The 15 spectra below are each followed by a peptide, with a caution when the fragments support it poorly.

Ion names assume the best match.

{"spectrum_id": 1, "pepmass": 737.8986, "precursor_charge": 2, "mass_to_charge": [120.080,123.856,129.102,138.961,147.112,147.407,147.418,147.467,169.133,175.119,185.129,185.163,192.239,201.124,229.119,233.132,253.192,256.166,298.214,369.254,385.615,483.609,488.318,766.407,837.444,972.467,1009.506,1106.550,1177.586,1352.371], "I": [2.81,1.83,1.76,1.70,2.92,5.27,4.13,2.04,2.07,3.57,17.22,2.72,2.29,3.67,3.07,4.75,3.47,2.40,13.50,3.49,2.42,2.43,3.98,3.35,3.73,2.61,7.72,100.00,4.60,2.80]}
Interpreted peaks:
175.12 y1
185.13 b2
201.12 internal VT
256.17 internal ALA
298.21 b3
369.25 b4
488.32 y4
766.41 y6
837.44 y7
1009.51 y9
1106.55 y10
1177.59 y11
Best match: LALAPGDAYDVTLR
Match probability: 0.99
Matched intensity: 77%
Source protein: Fat-like cadherin-related tumor suppressor homolog (LOC113501545, A0A7E5WEE3)
Position in protein: 1373-1386
Residues the ladder does not order: L1-A2, G6-D7, Y9-D10, V11-L13

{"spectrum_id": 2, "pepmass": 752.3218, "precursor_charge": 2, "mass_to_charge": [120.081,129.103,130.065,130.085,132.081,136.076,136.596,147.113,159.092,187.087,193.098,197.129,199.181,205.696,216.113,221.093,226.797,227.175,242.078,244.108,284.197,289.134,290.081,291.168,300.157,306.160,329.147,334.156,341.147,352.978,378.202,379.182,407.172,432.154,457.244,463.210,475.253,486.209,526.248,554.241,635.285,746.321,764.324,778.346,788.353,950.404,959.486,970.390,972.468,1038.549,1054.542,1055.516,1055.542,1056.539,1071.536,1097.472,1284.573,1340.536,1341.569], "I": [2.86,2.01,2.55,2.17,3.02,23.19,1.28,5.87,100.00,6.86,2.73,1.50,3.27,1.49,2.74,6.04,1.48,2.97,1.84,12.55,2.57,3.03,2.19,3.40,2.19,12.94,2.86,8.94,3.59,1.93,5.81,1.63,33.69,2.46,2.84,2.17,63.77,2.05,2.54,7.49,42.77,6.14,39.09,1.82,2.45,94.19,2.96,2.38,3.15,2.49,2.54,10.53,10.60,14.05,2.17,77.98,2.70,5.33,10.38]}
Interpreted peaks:
120.08 imm F
129.10 y1-H2O
130.09 y1-NH3
136.08 imm Y
147.11 y1
159.09 imm W
193.10 a2
216.11 internal GW-CO
221.09 b2
244.11 internal GW
290.08 internal EC[Carbamidomethyl]
291.17 y3
306.16 internal WF-CO
329.15 internal PSGS
334.16 internal WF
378.20 y4
379.18 a3
407.17 b3
457.24 y5-H2O
475.25 y5
526.25 a4
554.24 b4
635.29 y6
746.32 y7-H2O
764.32 y7
950.40 y8
1097.47 y9
Best match: YGWFWEC[Carbamidomethyl]PSGSK
Match probability: 0.99
Matched intensity: 83%
Source protein: Zinc finger CCCH domain-containing protein 15 (LOC113498043, A0A7E5VZH7)
Position in protein: 187-198
Residues the ladder does not order: Y1-G2, G10-S11

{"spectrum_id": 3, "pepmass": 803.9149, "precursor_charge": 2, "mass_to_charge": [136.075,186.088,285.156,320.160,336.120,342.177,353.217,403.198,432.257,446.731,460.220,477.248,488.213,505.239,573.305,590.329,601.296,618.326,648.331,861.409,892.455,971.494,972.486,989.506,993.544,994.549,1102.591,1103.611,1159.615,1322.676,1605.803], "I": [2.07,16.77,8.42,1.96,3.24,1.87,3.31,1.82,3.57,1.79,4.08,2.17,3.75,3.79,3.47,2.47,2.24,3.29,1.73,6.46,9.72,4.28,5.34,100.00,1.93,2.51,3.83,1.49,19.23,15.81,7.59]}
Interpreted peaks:
136.08 imm Y
186.09 b2
285.16 b3
320.16 internal VYG
432.26 y3
446.73 y7++
477.25 a5
488.21 b5-NH3
505.24 b5
590.33 a6
601.30 b6-NH3
618.33 b6
648.33 y5
892.46 y7
971.49 y8-H2O
972.49 y8-NH3
989.51 y8
1102.59 y9
1159.62 y10
1322.68 y11
Best match: ANVYGLPPFTDREK
Match probability: 0.99
Matched intensity: 85%
Source protein: E1 ubiquitin-activating enzyme (LOC113501820, A0A7E5WEQ8)
Position in protein: 761-774
Residues the ladder does not order: A1-N2, P8-F9, T10-D11, R12-K14

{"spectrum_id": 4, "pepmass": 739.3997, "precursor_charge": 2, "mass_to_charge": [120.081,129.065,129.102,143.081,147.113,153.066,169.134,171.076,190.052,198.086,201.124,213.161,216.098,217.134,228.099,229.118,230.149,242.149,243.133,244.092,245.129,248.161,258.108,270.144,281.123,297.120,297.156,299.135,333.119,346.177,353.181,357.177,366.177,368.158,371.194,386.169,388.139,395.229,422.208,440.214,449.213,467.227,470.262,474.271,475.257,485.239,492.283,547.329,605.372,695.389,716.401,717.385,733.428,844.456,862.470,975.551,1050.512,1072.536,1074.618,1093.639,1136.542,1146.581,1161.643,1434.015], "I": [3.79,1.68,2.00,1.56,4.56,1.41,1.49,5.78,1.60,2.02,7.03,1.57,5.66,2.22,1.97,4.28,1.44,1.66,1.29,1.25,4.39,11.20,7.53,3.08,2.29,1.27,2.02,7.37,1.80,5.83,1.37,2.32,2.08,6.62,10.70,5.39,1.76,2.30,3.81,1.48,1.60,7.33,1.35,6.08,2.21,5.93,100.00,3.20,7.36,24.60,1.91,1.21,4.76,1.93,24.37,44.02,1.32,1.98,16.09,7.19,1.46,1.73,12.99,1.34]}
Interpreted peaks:
120.08 imm F
129.07 b2
129.10 y1-H2O
147.11 y1
198.09 b3-H2O
213.16 internal VI
216.10 b3
217.13 internal PF-CO
230.15 y2-H2O
242.15 internal QI
243.13 internal IE
245.13 internal PF
248.16 y2
258.11 internal EQ
299.14 b4-H2O
346.18 internal PFT
353.18 internal IEQ-H2O
371.19 internal IEQ
386.17 b5-H2O
395.23 y3
470.26 internal VIEQ
474.27 y4-H2O
475.26 y4-NH3
485.24 b6-H2O
492.28 y4
605.37 y5
716.40 y6-NH3
733.43 y6
844.46 y7-H2O
862.47 y7
975.55 y8
1074.62 y9
1161.64 y10
Best match: AGSTSVIEQIPFTK
Match probability: 0.99
Matched intensity: 74%
Source protein: ER membrane protein complex subunit 10 (LOC113508312, A0A7E5X330)
Position in protein: 55-68
Residues the ladder does not order: A1-G2

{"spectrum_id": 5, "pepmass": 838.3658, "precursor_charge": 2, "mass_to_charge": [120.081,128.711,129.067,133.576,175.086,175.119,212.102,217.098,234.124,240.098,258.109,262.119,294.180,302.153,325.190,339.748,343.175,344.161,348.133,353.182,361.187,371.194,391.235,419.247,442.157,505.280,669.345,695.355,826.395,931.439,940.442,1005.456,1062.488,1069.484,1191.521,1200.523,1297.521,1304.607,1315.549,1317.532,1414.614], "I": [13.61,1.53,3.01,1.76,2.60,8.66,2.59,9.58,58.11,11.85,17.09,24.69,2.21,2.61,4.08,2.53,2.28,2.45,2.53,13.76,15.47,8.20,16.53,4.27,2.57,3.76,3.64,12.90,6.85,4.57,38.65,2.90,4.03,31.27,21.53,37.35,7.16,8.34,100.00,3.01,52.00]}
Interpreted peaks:
120.08 imm F
175.12 y1
234.12 a2
262.12 b2
343.18 b3-H2O
344.16 b3-NH3
361.19 b3
419.25 y3
695.36 y5
826.40 y6
940.44 y7
1069.48 y8
1200.52 y9
1315.55 y10
1414.61 y11
Best match: NFVDMENMFELMR
Match probability: 0.99
Matched intensity: 71%
Source protein: ATP-binding cassette sub-family B member 6 (LOC113499081, A0A7E5W4Q1)
Position in protein: 540-552
Residues the ladder does not order: N1-F2, F9-E10, L11-M12

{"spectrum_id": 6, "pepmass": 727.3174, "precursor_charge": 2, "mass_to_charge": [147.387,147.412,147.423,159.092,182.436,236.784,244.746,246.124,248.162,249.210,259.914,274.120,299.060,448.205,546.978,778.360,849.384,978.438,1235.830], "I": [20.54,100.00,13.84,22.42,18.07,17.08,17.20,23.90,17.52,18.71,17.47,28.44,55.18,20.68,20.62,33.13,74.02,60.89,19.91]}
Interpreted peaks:
159.09 imm W
248.16 y2
778.36 y7
849.38 y8
978.44 y9
Best match: MASWEAGDKDDTK
Match probability: 0.90
Matched intensity: 35%
Residues the ladder does not order: M1-W4, G7-D11, T12-K13

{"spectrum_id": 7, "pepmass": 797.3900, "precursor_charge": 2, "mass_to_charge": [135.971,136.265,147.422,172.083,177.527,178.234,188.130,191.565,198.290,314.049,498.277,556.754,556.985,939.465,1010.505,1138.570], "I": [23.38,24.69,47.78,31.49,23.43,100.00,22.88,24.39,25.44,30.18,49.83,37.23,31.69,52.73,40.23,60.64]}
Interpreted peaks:
498.28 y4
939.47 y11
1010.51 y12
1138.57 y14
Best match: AAGAGGAGAAGGAGGAAPPER
Match probability: 0.60

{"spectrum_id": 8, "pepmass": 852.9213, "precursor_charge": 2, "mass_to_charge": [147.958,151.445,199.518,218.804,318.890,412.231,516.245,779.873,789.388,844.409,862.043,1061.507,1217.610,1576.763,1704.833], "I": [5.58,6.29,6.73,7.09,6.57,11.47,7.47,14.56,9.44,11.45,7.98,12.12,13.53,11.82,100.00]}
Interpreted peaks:
412.23 y3
516.25 internal PFDGV
779.87 b14++
844.41 prec-NH3++
1061.51 y9
1217.61 y11
1576.76 y14
Best match: KPFDGVGQTFSEHQK
Match probability: 0.90
Matched intensity: 36%
Residues the ladder does not order: P2-D4, G5-V6, G7-E12, H13-Q14

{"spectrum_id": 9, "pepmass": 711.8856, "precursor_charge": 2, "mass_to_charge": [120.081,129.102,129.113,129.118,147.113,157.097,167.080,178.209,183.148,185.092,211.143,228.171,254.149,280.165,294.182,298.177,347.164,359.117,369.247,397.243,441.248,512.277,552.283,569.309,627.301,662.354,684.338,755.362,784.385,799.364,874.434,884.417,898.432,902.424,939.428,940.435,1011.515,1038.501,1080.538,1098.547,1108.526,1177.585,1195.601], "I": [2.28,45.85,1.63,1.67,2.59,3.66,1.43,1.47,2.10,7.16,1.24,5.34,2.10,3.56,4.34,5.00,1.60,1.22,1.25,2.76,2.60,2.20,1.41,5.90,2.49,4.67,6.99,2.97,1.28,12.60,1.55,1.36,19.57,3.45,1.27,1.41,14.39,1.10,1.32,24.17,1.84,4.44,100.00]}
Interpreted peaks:
120.08 imm F
129.10 y1-H2O
147.11 y1
157.10 internal PS-CO
167.08 internal PS-H2O
185.09 internal PS
211.14 b2-NH3
228.17 b2
280.17 internal PSI-H2O
294.18 y2
298.18 internal PSI
359.12 internal DDQ
397.24 internal PSIV
441.25 y3
552.28 y4-NH3
569.31 y4
627.30 internal PSIVDD
662.35 y11++
684.34 y5
799.36 y6
898.43 y7
1011.52 y8
1080.54 y9-H2O
1098.55 y9
1177.59 y10-H2O
1195.60 y10
Best match: VKPSIVDDQFFK
Match probability: 0.99
Matched intensity: 90%
Source protein: U3 small nucleolar ribonucleoprotein protein MPP10 (LOC113498109, A0A7E5VZR3)
Position in protein: 160-171
Residues the ladder does not order: none

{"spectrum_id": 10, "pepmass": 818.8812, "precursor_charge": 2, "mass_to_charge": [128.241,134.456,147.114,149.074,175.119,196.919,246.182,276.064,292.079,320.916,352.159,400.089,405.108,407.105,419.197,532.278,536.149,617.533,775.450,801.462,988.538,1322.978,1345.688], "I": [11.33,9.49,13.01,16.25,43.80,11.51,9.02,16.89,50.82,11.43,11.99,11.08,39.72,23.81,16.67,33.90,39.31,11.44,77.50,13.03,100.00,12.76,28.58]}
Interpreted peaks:
147.11 y1
246.18 y2
276.06 internal C[Carbamidomethyl]D
292.08 b2
405.11 internal C[Carbamidomethyl]DE
407.11 b3
536.15 b4
988.54 y9
1345.69 y12
Best match: MC[Carbamidomethyl]DEISEGEQVIVK
Match probability: 0.90
Matched intensity: 52%
Source protein: tRNA pseudouridine(55) synthase (LOC113496026, A0A7E5VRW1)
Position in protein: 416-429
Residues the ladder does not order: M1-C2, S6-I12

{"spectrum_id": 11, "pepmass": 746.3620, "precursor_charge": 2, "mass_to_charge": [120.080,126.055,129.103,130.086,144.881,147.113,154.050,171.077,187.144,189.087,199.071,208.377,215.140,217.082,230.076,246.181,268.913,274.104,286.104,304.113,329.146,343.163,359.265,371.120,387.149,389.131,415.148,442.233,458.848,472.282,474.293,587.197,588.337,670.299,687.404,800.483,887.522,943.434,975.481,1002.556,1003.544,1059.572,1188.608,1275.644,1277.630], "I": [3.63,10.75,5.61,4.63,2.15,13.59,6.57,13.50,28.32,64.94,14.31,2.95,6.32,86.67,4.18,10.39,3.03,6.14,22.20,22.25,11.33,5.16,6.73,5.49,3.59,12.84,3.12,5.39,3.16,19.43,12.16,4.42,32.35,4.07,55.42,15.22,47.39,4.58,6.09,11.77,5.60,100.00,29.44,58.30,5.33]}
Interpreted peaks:
129.10 y1-H2O
130.09 y1-NH3
147.11 y1
189.09 a2
199.07 b2-H2O
217.08 b2
230.08 internal ND
246.18 y2
274.10 internal SEG
286.10 b3-H2O
304.11 b3
329.15 internal VND
343.16 internal NDL
359.27 y3
389.13 internal SEGD
415.15 b4-H2O
442.23 internal IVND
474.29 y4
587.20 b6-H2O
588.34 y5
687.40 y6
800.48 y7
887.52 y8
1002.56 y9
1059.57 y10
1188.61 y11
1275.64 y12
Best match: SESEGDSIVNDLVK
Match probability: 0.99
Matched intensity: 83%
Source protein: DNA ligase 1 isoform X1 (LOC113501346, A0A7E5WDK9)
Position in protein: 342-355
Residues the ladder does not order: S1-E2

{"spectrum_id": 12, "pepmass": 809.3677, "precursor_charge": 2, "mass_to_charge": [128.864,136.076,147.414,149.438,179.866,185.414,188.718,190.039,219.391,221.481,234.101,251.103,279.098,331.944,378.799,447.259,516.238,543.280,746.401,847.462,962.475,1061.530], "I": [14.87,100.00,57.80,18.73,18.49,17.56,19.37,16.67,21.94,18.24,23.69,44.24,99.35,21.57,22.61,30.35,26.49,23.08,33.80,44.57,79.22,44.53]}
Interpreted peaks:
136.08 imm Y
251.10 a2
279.10 b2
447.26 y4
746.40 y7
847.46 y8
962.48 y9
1061.53 y10
Best match: YDYDVDTGEISNVK
Match probability: 0.90
Matched intensity: 60%
Source protein: Regucalcin (LOC113500261, A0A7E5W7X7)
Position in protein: 205-218
Residues the ladder does not order: Y1-D2, Y3-D4, G8-I10, S11-K14

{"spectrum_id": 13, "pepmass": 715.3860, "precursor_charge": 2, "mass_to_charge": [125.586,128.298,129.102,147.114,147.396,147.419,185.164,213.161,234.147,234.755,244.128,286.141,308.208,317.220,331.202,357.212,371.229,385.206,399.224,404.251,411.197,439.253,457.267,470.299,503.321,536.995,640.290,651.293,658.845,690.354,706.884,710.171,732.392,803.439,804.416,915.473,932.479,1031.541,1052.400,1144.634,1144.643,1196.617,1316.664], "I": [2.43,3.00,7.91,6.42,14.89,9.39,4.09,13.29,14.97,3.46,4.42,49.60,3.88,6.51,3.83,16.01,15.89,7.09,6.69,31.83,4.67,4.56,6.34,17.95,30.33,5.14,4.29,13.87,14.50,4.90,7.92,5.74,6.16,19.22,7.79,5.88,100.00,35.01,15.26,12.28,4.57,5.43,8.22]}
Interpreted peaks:
129.10 y1-H2O
147.11 y1
185.16 internal LV-CO
213.16 internal LV
234.15 y2
286.14 b3
371.23 a4
385.21 internal GDLV
399.22 b4
658.85 y12++
706.88 prec-NH3++
732.39 y6
803.44 y7
932.48 y8
1031.54 y9
1144.63 y10
1196.62 b11
1316.66 y12
Best match: IGDLVEADRVQSK
Match probability: 0.99
Matched intensity: 59%
Source protein: Cytochrome b5 (LOC113493705, A0A7E5VGQ9)
Position in protein: 77-89
Residues the ladder does not order: G2-D3, D8-Q11

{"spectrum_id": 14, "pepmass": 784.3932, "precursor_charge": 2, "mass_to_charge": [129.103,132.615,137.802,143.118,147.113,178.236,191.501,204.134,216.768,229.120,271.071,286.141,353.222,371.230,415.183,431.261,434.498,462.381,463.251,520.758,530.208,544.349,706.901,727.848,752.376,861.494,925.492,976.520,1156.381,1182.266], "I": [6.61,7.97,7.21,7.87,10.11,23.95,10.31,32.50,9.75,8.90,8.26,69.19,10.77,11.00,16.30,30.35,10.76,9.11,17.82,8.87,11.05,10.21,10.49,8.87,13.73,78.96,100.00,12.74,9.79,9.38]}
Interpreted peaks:
129.10 y1-H2O
147.11 y1
204.13 y2
229.12 b2
286.14 b3
415.18 internal DGLE
431.26 y4
463.25 y8++
520.76 y9++
544.35 y5
727.85 y13++
861.49 y8-CH4SO
925.49 y8
976.52 y9-CH4SO
Best match: IDGLEDPHM[Oxidation]LNLGK
Match probability: 0.99
Matched intensity: 71%
Source protein: Pre-rRNA-processing protein TSR1 homolog (LOC113502382, A0A7E5WGA3)
Position in protein: 300-313
Residues the ladder does not order: L4-E5, P7-M9, N11-L12

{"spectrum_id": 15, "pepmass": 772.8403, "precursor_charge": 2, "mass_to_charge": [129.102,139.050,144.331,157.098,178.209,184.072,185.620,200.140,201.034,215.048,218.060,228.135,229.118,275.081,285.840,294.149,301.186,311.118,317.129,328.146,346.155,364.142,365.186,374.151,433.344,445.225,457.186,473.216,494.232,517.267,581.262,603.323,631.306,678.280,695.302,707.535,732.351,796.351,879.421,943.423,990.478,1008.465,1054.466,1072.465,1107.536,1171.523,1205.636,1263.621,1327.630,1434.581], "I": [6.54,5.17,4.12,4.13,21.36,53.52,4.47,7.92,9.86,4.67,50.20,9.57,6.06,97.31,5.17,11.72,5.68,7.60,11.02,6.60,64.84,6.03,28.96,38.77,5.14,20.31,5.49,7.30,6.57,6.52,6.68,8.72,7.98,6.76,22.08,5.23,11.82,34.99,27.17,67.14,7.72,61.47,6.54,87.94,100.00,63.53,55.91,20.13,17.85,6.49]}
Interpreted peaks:
129.10 y1-H2O
157.10 internal GV
218.06 b2
229.12 internal VE
275.08 b3
294.15 y2
301.19 y3-CH4SO
317.13 internal C[Carbamidomethyl]GV
346.16 a4
365.19 y3
374.15 b4
445.23 a5
473.22 b5
494.23 y4
517.27 y5-CH4SO
581.26 y5
631.31 y6-CH4SO
678.28 y6-NH3
695.30 y6
732.35 y7-CH4SO
796.35 y7
879.42 y8-CH4SO
943.42 y8
1008.47 y9-CH4SO
1054.47 y9-H2O
1072.47 y9
1107.54 y10-CH4SO
1171.52 y10
1263.62 y12-CH4SO
1327.63 y12
Best match: GC[Carbamidomethyl]GVVEFTNSEAM[Oxidation]K
Match probability: 0.99
Matched intensity: 79%
Source protein: Myelin expression factor 2 isoform X1 (LOC113503358, A0A7E5WK18)
Position in protein: 107-120
Residues the ladder does not order: G1-C2, M13-K14

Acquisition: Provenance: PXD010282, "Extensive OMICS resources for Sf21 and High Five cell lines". Species listed for the study: Spodoptera frugiperda and Trichoplusia ni. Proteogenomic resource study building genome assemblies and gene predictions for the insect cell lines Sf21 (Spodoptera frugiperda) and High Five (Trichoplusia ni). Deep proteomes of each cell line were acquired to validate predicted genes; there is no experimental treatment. Protein cleavage by trypsin. Multiply charged fragments may be listed at their singly charged m/z, since the data were charge-deconvoluted.